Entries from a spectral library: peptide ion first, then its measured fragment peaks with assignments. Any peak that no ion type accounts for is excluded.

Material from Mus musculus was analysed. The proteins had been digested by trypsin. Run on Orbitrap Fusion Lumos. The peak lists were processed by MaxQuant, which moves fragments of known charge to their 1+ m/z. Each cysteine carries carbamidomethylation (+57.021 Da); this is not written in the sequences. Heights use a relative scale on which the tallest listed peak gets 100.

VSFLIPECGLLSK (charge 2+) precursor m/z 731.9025
129.101 2 y1-H2O
187.107 2 b2
199.181 4 internal-LI-CO
207.113 2 internal-SF-CO
227.104 2 internal-PE
227.175 5 internal-LI
233.164 6 internal-FL-CO
234.146 2 y2
235.107 6 internal-SF
261.159 7 internal-FL
316.165 25 b3-H2O
331.147 4 internal-CGL
334.176 15 b3
347.232 2 y3
348.192 14 internal-SFL
419.266 10 a4
447.260 13 b4
452.235 3 y8++
461.278 3 internal-SFLI
517.332 3 y5
557.240 6 internal-PECGL
670.327 10 internal-PECGLL
677.367 6 y6
806.412 3 y7
885.451 3 y8-H2O
903.462 100 y8
1016.546 18 y9
1129.633 5 y10
Match confidence: 0.99

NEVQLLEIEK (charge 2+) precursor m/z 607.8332
129.102 21 y1-H2O
147.113 25 y1
216.098 79 a2
226.082 39 b2-H2O
244.093 100 b2
343.162 41 b3
389.239 35 y3
518.284 41 y4
631.369 36 y5
744.453 57 y6
855.483 38 y7-NH3
872.511 59 y7
971.578 78 y8
1068.571 25 b9
Match confidence: 0.99

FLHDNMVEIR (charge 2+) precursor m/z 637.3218
120.081 17 imm. F
158.092 3 y1-NH3
175.119 14 y1
233.164 9 a2
251.149 5 internal-LH
253.093 13 internal-HD
271.176 3 y2-NH3
288.203 23 y2
367.135 3 internal-HDN
380.213 3 b3-H2O
398.222 12 b3
417.249 3 y3
516.316 3 y4
647.360 3 y5
761.399 30 y6
859.397 3 y7-NH3
876.425 58 y7
1013.486 100 y8
Match confidence: 0.99

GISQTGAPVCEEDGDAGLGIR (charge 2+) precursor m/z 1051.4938
171.112 1 b2
175.119 2 y1
212.103 1 internal-QT-H2O
216.097 4 internal-SQ
230.112 2 internal-QT
317.146 2 internal-SQT
345.225 3 y3
374.166 1 internal-SQTG
515.329 2 y5
586.369 13 y6
597.296 5 b7-H2O
758.416 14 y8
873.451 4 y9
1002.489 5 y10
1131.540 4 y11
1291.557 18 y12
1470.655 2 y14-NH3
1487.673 100 y14
1558.720 6 y15
1615.729 19 y16
1716.771 7 y17
Match confidence: 0.99

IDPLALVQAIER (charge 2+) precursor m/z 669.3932
157.133 3 internal-LA-CO
175.119 8 y1
183.149 30 internal-PL-CO
185.129 2 internal-LA
185.165 2 internal-LV-CO
201.123 6 a2
211.144 20 internal-PL
213.159 3 internal-LV
228.134 2 internal-VQ
229.118 5 b2
282.182 27 internal-PLA
298.176 2 a3
304.162 4 y2
308.160 1 b3-H2O
326.171 11 b3
395.266 10 internal-PLAL
397.209 9 internal-DPLA
411.262 2 a4
412.256 2 internal-ALVQ
417.247 4 y3
439.255 3 b4
488.284 11 y4
494.334 4 internal-PLALV
510.293 11 b5
555.339 30 y10++
598.331 2 y5-H2O
599.313 3 y5-NH3
616.342 31 y5
622.389 2 internal-PLALVQ
623.375 5 b6
715.411 49 y6
828.494 57 y7
899.531 100 y8
1012.614 25 y9
1109.668 28 y10
1224.692 5 y11
Match confidence: 0.99